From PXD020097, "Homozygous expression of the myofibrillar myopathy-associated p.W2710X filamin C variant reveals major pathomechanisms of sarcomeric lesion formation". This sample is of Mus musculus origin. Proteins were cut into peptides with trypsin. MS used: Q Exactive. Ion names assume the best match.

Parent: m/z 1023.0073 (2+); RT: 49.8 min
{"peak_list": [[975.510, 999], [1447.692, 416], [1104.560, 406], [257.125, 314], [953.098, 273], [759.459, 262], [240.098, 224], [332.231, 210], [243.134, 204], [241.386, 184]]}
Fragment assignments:
| m/z | ion |
|---|---|
| 243.134 | b2 |
| 257.125 | internal QQ |
| 332.231 | y2 |
| 975.510 | y8 |
| 1104.560 | y9 |
| 1447.692 | y12 |
Match: LEQQVDDLEGSLEQEK(cam)K [0.30]
Measured neutral mass: 2044.000 Da